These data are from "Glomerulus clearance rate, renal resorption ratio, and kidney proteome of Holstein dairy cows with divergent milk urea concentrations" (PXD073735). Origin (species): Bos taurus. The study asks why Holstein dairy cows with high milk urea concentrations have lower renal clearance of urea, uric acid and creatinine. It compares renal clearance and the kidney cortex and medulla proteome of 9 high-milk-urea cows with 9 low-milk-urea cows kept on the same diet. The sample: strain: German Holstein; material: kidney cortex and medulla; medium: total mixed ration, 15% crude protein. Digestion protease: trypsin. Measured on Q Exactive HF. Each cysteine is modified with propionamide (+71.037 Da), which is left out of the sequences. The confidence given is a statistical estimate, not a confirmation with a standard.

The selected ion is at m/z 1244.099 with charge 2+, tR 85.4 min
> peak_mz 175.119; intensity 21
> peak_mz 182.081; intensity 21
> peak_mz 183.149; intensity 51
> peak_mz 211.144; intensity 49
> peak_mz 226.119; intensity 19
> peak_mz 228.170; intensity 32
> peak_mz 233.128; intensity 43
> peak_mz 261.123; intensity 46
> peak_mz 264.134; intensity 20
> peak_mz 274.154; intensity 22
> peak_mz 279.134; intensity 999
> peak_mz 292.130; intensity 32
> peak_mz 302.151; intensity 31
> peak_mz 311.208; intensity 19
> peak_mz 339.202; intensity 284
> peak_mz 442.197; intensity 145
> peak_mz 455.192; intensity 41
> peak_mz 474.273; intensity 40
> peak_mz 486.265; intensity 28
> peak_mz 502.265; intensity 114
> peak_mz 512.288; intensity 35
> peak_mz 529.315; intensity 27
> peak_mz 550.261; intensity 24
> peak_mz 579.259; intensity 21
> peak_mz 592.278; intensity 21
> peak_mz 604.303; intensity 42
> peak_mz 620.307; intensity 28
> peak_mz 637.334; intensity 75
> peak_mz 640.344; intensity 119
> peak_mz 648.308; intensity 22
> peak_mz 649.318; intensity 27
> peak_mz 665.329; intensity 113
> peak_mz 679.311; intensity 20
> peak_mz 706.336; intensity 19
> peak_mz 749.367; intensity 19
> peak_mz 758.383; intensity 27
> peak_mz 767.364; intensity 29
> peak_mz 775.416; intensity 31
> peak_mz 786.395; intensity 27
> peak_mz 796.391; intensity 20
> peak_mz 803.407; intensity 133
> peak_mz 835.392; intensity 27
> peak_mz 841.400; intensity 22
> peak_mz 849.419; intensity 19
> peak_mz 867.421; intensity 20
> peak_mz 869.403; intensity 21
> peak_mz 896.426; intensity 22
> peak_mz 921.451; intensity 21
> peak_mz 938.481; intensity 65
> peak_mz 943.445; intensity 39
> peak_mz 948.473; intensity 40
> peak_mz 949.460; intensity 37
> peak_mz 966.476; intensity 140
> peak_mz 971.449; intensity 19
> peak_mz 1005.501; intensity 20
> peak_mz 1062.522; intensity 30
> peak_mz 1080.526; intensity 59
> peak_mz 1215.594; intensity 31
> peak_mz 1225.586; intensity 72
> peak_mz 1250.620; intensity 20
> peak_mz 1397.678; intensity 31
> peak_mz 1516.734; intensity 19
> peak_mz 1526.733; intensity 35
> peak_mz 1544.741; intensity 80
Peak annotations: 182.081 is y(1) +Y | 279.134 is y(2) +P | 442.197 is y(3) +Y | 943.445 is y(7) | 486.265 is b(5) | 649.318 is b(6) +Y | 796.391 is b(7) +F | 966.476 is b(9) +GL | 1080.526 is b(11) +GG | 1397.678 is b(14) +YPG | 1544.741 is b(15) +F | 261.123 is y(2)-H2O | 226.119 is b(3)-H2O | 339.202 is b(4)-H2O | 835.392 is b(8)-H2O | 948.473 is b(9)-H2O | 1005.501 is b(10)-H2O | 1062.522 is b(11)-H2O | 1225.586 is b(12)-H2O | 1526.733 is b(15)-H2O | 183.149 is internal-PL-CO | 211.144 is internal-PL | 264.134 is internal-QY-CO | 292.130 is internal-QY | 302.151 is internal-PGF | 455.192 is internal-QYY | 502.265 is internal-PLQY | 512.288 is internal-PGFPL | 640.344 is internal-PGFPLQ | 665.329 is internal-PLQYY
Putative IDs:
* VGSIEYFGLGGYPGFPLQYYPY (0.90)
Modifications: none
Formula: C124H163N23O32
Calculated monoisotopic mass: 2486.1835 Da
Matched intensity: 72%
From protein: Sodium/potassium-transporting ATPase subunit beta (ATP1B1, G3MWR4)
Organism: Bos taurus
Measured neutral mass: 2486.183 Da
Specificity: one end was not made by the enzyme
Order not shown by the fragments: V1-E5, G8-L9, Y12-G14, P16-Y19